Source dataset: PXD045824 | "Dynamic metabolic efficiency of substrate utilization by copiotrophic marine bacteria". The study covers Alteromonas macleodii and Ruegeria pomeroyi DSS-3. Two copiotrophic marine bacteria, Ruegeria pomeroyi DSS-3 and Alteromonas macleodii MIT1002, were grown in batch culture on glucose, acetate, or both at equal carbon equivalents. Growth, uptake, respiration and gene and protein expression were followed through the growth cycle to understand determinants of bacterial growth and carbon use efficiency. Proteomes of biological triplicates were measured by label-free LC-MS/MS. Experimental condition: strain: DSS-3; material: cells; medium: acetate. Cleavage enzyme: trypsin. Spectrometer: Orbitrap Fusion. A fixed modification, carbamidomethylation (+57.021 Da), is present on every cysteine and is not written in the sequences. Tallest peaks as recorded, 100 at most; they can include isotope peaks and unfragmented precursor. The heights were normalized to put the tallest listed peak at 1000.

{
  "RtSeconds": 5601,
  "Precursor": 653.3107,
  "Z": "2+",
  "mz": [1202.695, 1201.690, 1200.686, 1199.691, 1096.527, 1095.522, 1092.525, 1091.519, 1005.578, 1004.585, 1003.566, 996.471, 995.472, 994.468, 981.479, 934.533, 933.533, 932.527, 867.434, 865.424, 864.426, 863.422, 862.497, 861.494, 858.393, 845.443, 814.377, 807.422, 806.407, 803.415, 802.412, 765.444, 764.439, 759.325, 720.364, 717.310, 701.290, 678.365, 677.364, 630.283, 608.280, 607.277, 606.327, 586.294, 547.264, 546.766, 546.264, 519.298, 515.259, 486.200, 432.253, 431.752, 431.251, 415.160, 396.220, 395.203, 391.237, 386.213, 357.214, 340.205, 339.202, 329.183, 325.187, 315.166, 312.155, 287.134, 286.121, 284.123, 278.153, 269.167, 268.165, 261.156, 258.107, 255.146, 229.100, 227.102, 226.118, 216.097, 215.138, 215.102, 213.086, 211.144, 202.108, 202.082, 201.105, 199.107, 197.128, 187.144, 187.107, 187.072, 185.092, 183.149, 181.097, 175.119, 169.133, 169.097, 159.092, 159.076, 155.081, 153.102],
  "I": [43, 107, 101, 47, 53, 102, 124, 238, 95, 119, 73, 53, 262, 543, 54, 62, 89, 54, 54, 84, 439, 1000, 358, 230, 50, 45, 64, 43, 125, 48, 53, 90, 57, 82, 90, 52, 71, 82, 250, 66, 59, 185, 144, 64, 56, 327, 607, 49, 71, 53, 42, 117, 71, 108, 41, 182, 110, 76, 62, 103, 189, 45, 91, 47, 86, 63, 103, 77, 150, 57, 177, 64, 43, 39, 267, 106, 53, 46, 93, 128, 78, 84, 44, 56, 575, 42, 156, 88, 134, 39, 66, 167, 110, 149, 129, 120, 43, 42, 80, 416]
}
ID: VDPMGEASQLMK
Match confidence: 99%
Also possible: n/a
Mods: none
Formula: C54H92N14O19S2
Theoretical neutral mass: 1304.6105 Da
Cleavages seen: 9 of 11
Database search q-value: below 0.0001
Protein: Mechanosensitive ion channel family protein (SPO0557, Q5LVY7)
Observed mass: 1304.607 Da
Order taken from the database: V1-D2, M11-K12
Annotated peaks: 278.153 y(2) +MK, 391.237 y(3) +L, 519.298 y(4) +Q, 606.327 y(5) +S, 677.364 y(6) +A, 806.407 y(7) +E, 863.422 y(8) +G, 994.468 y(9) +M, 1091.519 y(10) +P, 546.264 y(10)++, 215.102 b(2) +VD, 312.155 b(3) +P, 187.107 a(2), 258.107 int(GEA), 286.121 int(PMG), 287.134 int(ASQ), 329.183 int(SQL), 486.200 int(PMGEA), 546.766 y(10)++ isotope, 547.264 y(10)++ 2nd isotope, 678.365 y(6) isotope, 864.426 y(8) isotope, 865.424 y(8) 2nd isotope, 995.472 y(9) isotope, 996.471 y(9) 2nd isotope, 1092.525 y(10) isotope